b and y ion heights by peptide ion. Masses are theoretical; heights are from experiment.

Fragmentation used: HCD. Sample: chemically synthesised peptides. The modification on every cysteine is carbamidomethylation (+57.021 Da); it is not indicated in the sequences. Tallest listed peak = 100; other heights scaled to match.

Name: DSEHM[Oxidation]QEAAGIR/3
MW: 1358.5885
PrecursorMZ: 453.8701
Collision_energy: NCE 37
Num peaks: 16
175.119 42 y1+
203.066 10 b2+
288.203 7 y2+
308.605 3 b5++
345.224 60 y3+
372.634 1 b6++
416.262 100 y4+
469.168 17 b4+
487.299 79 y5+
514.751 3 y9++
616.203 11 b5+
616.341 19 y6+
744.262 10 b6+
744.400 9 y7+
873.304 5 b7+
891.435 3 y8+

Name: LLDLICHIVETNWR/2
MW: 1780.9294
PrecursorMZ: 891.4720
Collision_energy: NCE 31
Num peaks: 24
175.119 7 y1+
227.175 14 b2+
342.202 84 b3+
361.198 5 y2+
455.286 54 b4+
527.775 14 y8++
568.370 5 b5+
576.289 26 y4+
607.790 37 y9++
664.332 7 y10++
705.331 29 y5+
720.874 27 y11++
778.388 31 y12++
804.400 72 y6+
834.930 6 y13++
865.460 24 b7+
917.484 47 y7+
978.544 17 b8+
1054.543 59 y8+
1077.613 5 b9+
1206.655 6 b10+
1214.573 100 y9+
1327.658 30 y10+
1555.769 6 y12+

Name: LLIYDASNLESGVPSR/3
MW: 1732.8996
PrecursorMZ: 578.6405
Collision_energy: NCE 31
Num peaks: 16
175.119 13 y1+
227.175 51 b2+
229.640 6 y4++
340.259 7 b3+
359.204 100 y3+
458.272 11 y4+
515.294 38 y5+
602.326 81 y6+
689.387 6 b6+
731.368 43 y7+
844.452 15 y8+
890.462 11 b8+
958.495 6 y9+
1003.546 10 b9+
1116.564 6 y11+
1231.591 5 y12+

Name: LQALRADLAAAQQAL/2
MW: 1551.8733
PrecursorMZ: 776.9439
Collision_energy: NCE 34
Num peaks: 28
132.102 35 y1+
203.139 20 y2+
242.150 37 b2+
313.187 69 b3+
331.198 17 y3+
384.722 10 b7++
426.271 2 b4+
441.264 29 b8++
459.256 4 y4+
476.782 49 b9++
512.301 41 b10++
530.293 2 y5+
547.819 10 b11++
582.372 15 b5+
611.849 5 b12++
653.409 6 b6+
675.878 10 b13++
711.397 20 b14++
768.436 65 b7+
881.520 35 b8+
952.557 78 b9+
1023.595 100 b10+
1094.632 100 b11+
1127.617 2 y11+
1222.690 67 b12+
1240.701 3 y12+
1311.738 8 y13+
1350.749 4 b13+

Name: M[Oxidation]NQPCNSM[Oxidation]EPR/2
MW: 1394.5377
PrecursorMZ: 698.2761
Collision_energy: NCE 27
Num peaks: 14
262.086 28 b2+
272.172 15 y2+
390.144 45 b3+
401.214 4 y3+
503.708 11 y8++
548.250 2 y4+
567.737 5 y9++
635.282 6 y5+
749.325 4 y6+
909.355 4 y7+
1006.408 100 y8+
1124.380 2 b9+
1134.467 7 y9+
1248.510 1 y10+

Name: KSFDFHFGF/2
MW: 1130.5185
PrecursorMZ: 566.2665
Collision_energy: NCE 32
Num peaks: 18
166.086 27 y1+
216.134 12 b2+
223.108 31 y2+
363.203 4 b3+
370.176 21 y3+
381.682 59 b6++
455.216 17 b7++
478.230 21 b4+
483.727 22 b8++
507.235 47 y4+
625.298 37 b5+
654.303 35 y5+
762.357 100 b6+
769.330 21 y6+
909.425 6 b7+
916.399 29 y7+
966.447 4 b8+
1003.431 77 y8+